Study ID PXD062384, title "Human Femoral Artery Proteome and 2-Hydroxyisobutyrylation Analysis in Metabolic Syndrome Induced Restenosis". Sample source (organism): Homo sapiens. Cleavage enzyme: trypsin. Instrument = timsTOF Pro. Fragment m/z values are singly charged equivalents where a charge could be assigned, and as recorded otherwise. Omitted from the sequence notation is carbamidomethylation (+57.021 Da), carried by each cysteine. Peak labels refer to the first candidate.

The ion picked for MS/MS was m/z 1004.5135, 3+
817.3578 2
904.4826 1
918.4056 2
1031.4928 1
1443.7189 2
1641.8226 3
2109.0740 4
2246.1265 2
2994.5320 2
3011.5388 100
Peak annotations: 817.36 = y7 | 918.41 = y8 | 1031.49 = y9 | 1443.72 = y13 | 1641.82 = y15 | 2109.07 = y20 | 2246.13 = y21 | 3011.54 = precursor
Likeliest peptide: VYVYLQHPAGIEPTPTLTLTGHDEFGR (0.90)
Mods: none | Error: -0.1 ppm | Bond coverage: 7 of 26 | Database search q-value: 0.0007 | Protein match: Integrin alpha-5 (ITGA5, P08648) | Position in protein: 365-391 | Species: Homo sapiens | Measured neutral mass: 3010.519 Da | Order not shown by the fragments: V1-Q6, P8-E12, P13-T14, P15-T18, G21-R27